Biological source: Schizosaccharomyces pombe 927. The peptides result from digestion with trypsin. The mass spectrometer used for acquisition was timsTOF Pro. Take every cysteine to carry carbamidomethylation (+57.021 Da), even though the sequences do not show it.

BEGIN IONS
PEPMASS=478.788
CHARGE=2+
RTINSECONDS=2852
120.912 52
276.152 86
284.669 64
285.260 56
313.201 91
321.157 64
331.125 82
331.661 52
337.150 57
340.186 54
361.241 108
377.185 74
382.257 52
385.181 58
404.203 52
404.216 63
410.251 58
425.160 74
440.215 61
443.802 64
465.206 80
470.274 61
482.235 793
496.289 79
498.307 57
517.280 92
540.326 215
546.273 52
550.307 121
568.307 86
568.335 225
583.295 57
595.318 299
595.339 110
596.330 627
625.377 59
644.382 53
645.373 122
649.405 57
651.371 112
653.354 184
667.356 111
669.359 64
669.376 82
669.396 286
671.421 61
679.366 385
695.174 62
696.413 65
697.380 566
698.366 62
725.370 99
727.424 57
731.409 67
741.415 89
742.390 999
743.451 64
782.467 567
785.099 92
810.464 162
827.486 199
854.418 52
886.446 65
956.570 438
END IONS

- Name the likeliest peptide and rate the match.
  GRVPWTLK
Assignment confidence: 0.99
Alternatives: none in contention

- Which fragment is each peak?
  596.330,b5
782.467,a7
697.380,b6
956.570,precursor
679.366,b6-H2O
568.335,a5
810.464,b7
361.241,y3
313.201,b3
743.451,y6
470.274,precursor-NH3^2
410.251,b4
340.186,b6-H2O^2
644.382,y5
382.257,a4